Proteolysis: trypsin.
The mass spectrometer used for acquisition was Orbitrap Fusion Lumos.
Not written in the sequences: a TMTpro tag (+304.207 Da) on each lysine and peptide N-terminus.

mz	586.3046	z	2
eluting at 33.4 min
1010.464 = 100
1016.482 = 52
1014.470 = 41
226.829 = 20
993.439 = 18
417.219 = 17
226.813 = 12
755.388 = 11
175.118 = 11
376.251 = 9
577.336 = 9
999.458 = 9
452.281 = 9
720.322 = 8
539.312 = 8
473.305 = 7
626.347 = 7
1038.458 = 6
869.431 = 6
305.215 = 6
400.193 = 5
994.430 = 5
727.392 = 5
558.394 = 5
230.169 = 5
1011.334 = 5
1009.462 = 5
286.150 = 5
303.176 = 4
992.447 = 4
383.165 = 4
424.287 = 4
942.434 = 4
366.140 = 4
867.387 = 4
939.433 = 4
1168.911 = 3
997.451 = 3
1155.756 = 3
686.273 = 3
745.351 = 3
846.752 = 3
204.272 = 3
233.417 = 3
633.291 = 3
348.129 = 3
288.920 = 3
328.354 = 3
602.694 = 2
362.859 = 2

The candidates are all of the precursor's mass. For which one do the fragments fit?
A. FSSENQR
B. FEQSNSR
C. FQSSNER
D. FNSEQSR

Choice A (FSSENQR).

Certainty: 99%
Peak labels: 175.12 = y1; 286.15 = y2-NH3; 303.18 = y2; 305.22 = whole tag; 400.19 = y3-NH3; 417.22 = y3; 424.29 = a1; 452.28 = b1; 539.31 = b2; 626.35 = b3; 633.29 = y5; 720.32 = y6; 727.39 = a4; 755.39 = b4; 869.43 = b5